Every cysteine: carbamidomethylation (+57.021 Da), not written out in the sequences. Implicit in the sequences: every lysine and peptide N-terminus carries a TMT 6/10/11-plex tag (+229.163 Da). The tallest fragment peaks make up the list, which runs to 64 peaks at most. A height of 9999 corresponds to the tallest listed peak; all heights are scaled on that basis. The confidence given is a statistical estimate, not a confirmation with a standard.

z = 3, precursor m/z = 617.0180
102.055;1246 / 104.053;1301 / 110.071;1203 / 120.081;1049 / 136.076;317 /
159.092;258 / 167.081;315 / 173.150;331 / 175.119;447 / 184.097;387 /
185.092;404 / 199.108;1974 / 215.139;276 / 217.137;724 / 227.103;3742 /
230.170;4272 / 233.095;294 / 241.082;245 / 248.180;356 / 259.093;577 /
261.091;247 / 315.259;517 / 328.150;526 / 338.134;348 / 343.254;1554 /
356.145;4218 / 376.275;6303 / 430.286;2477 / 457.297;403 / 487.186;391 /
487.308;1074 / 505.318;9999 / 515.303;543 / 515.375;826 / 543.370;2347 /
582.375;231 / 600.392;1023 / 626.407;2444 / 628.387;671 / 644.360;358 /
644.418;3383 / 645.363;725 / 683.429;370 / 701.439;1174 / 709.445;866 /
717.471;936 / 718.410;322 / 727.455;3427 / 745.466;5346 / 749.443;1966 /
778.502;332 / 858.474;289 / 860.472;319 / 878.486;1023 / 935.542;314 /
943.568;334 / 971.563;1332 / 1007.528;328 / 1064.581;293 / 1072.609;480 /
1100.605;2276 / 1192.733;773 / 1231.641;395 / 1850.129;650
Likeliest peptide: LSITTPEEMIEK
Confidence: almost certain
Modifications: only the fixed ones | Molecular formula: C76[13C]8H143N15[15N]2O26S | Theoretical neutral mass: 1848.0320 Da | Error: +0.1 ppm | Backbone bonds with an ion: 11 of 11 | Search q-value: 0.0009 | Organism: Homo sapiens | Cleavage: one end was not made by the enzyme | Order not fixed by the main ion series: none
Explained peaks: 102.06 is imm E, 104.05 is imm M, 199.11 is int TP, 215.14 is int IT, 227.10 is int PE, 230.17 is cleaved tag, 233.10 is int EM-CO, 241.08 is int EE-H2O, 259.09 is int EE, 261.09 is int EM, 315.26 is a1, 328.15 is int TPE, 338.13 is int PEE-H2O, 343.25 is b1, 356.15 is int PEE, 376.28 is y1, 430.29 is b2, 487.19 is int PEEM, 487.31 is y2-H2O, 505.32 is y2, 515.38 is a3, 543.37 is b3, 600.39 is y3-H2O, 626.41 is b4-H2O, 644.42 is b4, 717.47 is a5, 727.46 is b5-H2O, 745.47 is b5, 749.44 is y4, 860.47 is y5-H2O, 878.49 is y5, 943.57 is a7, 971.56 is b7, 1007.53 is y6, 1072.61 is a8, 1100.61 is b8, 1231.64 is b9

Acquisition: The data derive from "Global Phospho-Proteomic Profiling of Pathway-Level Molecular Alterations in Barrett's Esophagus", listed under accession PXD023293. The material is from Homo sapiens. Sample conditions: material: esophageal biopsy; multiplexed: Barrett's esophagus, paired adjacent normal and non-Barrett's control biopsies. Cleaved with trypsin. The spectra were recorded on Q Exactive HF-X. Fragments with a clear isotope pattern were recalculated as singly charged ions.